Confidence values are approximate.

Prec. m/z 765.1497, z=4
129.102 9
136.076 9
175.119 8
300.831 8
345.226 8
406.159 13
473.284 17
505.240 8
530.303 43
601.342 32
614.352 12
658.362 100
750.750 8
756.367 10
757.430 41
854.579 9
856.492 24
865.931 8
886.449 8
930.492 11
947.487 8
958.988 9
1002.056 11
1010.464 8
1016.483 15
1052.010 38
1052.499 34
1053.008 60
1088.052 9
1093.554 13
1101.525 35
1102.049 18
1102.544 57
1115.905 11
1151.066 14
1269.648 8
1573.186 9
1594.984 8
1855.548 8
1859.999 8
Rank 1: KVSDAISTQYPVVDHEFDAVVVGAGGAGLR - 0.90
Mods: none
Chemical formula: C135H213N37O44
Calculated mass: 3056.5567 Da
Precursor error: +4.2 ppm
Matched intensity: 56%
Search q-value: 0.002
Protein: Succinate dehydrogenase [ubiquinone] flavoprotein subunit, mitochondrial (Sdha, Q8K2B3)
Position in protein: 46-75
Organism: Mus musculus
Termini: one end was not made by the enzyme
Peak annotations:
129.102 9 unassigned
136.076 9 Y immonium
175.119 8 y1
300.831 8 unassigned
345.226 8 y3
406.159 13 unassigned
473.284 17 y5
505.240 8 unassigned
530.303 43 y6
601.342 32 y7
614.352 12 b6
658.362 100 y8
750.750 8 unassigned
756.367 10 unassigned
757.430 41 y9
854.579 9 unassigned
856.492 24 y10
865.931 8 unassigned
886.449 8 unassigned
930.492 11 b9
947.487 8 unassigned
958.988 9 b17(2+)
1002.056 11 unassigned
1010.464 8 unassigned
1016.483 15 b18(2+)
1052.010 38 b19(2+)
1052.499 34 unassigned
1053.008 60 unassigned
1088.052 9 unassigned
1093.554 13 b10
1101.525 35 b20(2+)
1102.049 18 unassigned
1102.544 57 unassigned
1115.905 11 unassigned
1151.066 14 b21(2+)
1269.648 8 unassigned
1573.186 9 unassigned
1594.984 8 unassigned
1855.548 8 unassigned
1859.999 8 unassigned

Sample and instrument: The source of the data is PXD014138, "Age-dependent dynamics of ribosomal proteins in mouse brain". The sample material stems from Mus musculus. Experimental condition: strain: CD-1 IGS. Enzyme used for proteolysis: trypsin. Source instrument: Orbitrap Fusion.